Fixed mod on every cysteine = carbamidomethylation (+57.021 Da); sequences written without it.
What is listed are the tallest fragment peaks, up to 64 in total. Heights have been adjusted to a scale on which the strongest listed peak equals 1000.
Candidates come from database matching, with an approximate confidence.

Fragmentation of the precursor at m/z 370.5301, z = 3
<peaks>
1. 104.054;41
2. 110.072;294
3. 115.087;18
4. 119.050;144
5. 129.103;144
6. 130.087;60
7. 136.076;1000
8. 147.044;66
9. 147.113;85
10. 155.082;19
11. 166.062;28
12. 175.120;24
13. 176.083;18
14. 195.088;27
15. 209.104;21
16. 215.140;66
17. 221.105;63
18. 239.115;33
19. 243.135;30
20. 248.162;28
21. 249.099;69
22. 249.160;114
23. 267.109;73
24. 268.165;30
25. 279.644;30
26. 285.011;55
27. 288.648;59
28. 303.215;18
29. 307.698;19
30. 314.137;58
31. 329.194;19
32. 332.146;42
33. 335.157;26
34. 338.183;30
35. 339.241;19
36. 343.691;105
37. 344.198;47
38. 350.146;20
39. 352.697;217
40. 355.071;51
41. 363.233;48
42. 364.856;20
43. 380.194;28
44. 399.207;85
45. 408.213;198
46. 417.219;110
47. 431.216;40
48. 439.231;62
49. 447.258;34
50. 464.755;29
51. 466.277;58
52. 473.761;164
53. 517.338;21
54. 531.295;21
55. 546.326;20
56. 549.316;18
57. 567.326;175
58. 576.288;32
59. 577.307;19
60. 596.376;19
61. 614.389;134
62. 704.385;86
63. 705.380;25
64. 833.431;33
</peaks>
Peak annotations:
* 110.072 = imm H
* 129.103 = y1-H2O+
* 130.087 = y1-NH3+
* 136.076 = imm Y
* 147.113 = y1+
* 215.140 = int IQ(+0.98)-CO
* 221.105 = int HT-H2O
* 239.115 = int HT
* 243.135 = int IQ(+0.98)
* 249.160 = a2+
* 267.109 = int Q(+0.98)H
* 303.215 = y2+
* 343.691 = y5-H2O++
* 352.697 = y5++
* 364.856 = p-NH3+++
* 380.194 = int IQ(+0.98)H
* 408.213 = y6-H2O++
* 417.219 = y6++
* 464.755 = y7-H2O++
* 466.277 = y3+
* 473.761 = y7++
* 549.316 = y4-H2O+
* 567.326 = y4+
* 704.385 = y5+
* 833.431 = y6+
Candidates:
#1 YIQ(+0.98)HTYRK (0.99)
Elemental formula: C51H76N14O14; Matched intensity: 67%; Species: Homo sapiens; Precursor neutral mass: 1108.568 Da; Order not shown by the fragments: none

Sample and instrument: This sample is of Homo sapiens origin. Sample conditions: material: cells; extract: HLA class I bound peptides (immunoprecipitation); fraction: SCX fraction 3. For these spectra the fragmentation method was HCD.